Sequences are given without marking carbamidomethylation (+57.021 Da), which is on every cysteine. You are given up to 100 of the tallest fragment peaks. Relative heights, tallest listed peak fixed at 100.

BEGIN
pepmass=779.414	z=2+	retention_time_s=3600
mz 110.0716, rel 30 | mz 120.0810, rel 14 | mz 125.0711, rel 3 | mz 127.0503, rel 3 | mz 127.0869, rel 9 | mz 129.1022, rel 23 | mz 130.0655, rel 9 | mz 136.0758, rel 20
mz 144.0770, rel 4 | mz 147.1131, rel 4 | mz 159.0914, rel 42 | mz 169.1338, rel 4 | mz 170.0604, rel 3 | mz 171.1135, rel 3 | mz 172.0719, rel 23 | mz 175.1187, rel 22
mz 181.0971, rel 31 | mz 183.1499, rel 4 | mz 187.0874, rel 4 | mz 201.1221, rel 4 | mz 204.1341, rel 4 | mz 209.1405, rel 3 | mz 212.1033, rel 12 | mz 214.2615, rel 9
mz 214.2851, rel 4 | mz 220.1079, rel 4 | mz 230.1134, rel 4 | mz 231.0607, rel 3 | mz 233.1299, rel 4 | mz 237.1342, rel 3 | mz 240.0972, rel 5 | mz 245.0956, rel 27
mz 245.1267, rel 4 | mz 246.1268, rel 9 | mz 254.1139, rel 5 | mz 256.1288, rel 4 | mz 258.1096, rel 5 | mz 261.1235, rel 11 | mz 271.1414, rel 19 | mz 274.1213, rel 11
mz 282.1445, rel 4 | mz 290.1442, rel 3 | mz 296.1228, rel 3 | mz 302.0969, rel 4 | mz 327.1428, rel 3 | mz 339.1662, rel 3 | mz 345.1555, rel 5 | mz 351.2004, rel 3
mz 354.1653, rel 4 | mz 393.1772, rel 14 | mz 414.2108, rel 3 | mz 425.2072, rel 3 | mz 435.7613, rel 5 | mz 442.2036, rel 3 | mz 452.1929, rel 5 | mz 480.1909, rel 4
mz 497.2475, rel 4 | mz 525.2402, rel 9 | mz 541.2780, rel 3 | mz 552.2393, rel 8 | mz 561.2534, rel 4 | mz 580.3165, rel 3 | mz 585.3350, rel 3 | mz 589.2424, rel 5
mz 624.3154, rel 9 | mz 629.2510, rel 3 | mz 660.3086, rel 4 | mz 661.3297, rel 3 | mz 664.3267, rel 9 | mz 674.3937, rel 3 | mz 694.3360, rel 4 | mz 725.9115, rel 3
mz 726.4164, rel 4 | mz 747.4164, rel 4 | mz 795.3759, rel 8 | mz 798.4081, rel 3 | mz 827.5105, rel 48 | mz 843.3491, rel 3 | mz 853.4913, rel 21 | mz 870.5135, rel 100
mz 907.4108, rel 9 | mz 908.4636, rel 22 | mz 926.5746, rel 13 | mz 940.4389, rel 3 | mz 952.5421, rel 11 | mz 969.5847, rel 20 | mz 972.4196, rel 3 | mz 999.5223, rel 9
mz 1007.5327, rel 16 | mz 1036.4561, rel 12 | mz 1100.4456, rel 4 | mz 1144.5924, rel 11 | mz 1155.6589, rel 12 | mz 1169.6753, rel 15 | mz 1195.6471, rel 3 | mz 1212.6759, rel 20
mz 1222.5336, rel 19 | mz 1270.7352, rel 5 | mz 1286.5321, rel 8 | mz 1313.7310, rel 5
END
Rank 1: M[Oxidation]PTGWVPVK[Carbamyl]QSLR
Confidence: good, 85%
Mods: oxidation on M1 and carbamylation on K9
Theoretical neutral mass: 1556.8133 Da
Share of listed intensity explained: 36%
Stretches of unproven order: M1-P2, P7-V8, K9-L12
Fragment matches: y1 (175.1187), y5 (674.3937), y7 (870.5135), y7++ (435.7613), y8 (969.5847), y9 (1155.6589), y10 (1212.6759), y11 (1313.7310), b2 (245.0956), b5 (589.2424), y7-NH3 (853.4913), y10-NH3 (1195.6471), b2-CH4SO (181.0971), b3-CH4SO (282.1445), b4-CH4SO (339.1662), b6-CH4SO (624.3154), prec-CH4SO++ (747.4164), internal PTG (256.1288), internal TGW-H2O (327.1428), internal TGW (345.1555), internal PTGWV (541.2780), Imm-W (159.0914)

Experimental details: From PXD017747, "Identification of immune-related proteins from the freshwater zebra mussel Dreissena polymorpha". The biological material was derived from Dreissena polymorpha. The study looks for immune proteins of the zebra mussel Dreissena polymorpha by exposing pooled hemolymph ex vivo for 4 h to the protozoan Cryptosporidium parvum or to RNA poly I:C (a virus mimic), against unexposed controls. Hemocytes and plasma were analysed separately by label-free shotgun proteomics, with five replicates per condition and compartment. Enzyme used for proteolysis: trypsin. Note that the instrument was Q Exactive HF.